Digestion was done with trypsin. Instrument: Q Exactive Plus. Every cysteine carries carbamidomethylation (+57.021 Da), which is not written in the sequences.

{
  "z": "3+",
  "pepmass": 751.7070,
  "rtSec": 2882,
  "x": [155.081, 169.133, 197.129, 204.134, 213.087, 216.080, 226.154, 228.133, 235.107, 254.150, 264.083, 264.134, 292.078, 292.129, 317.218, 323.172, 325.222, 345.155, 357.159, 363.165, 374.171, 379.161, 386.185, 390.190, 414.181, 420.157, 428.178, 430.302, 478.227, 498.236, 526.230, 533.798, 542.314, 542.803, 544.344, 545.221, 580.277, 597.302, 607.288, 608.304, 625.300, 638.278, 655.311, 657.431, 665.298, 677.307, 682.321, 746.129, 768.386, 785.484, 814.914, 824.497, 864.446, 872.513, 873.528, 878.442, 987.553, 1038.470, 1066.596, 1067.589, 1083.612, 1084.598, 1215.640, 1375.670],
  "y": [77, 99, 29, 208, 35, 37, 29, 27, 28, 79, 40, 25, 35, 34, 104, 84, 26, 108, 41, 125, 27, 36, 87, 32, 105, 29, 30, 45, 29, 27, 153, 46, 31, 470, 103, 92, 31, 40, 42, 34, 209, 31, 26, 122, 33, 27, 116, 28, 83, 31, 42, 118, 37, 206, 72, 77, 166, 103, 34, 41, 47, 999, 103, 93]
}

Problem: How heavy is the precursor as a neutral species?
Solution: That works out to 2252.099 Da: (m/z − 1.00728) × 3.

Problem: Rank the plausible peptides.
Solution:
  FSQYVGPVCMPN[Deamidated]SQLNLLGK	0.99

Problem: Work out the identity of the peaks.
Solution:
155.08 int. GP
169.13 int. PV-CO
197.13 int. PV
204.13 y_2
213.09 int. PN[Deamidated]
228.13 int. LN
235.11 b_2
254.15 int. VGP
264.08 int. CM-CO
264.13 int. QY-CO
292.08 int. CM
292.13 int. QY
317.22 y_3
345.16 b_3-H2O
357.16 int. PVC
363.17 b_3
379.16 int. SQY
414.18 int. GPVC
428.18 int. PN[Deamidated]SQ
430.30 y_4
478.23 int. SQYV
498.24 a_4
526.23 b_4
533.80 y_10-H2O^2+
542.80 y_10^2+
544.34 y_5
597.30 a_5
607.29 b_5-H2O
625.30 b_5
657.43 y_6
665.30 b_6-NH3
682.32 b_6
785.48 y_7
814.91 y_15^2+
864.45 y_16^2+
872.51 y_8
878.44 b_8
987.55 y_9
1038.47 b_9
1066.60 y_10-H2O
1084.60 y_10
1215.64 y_11
1375.67 y_12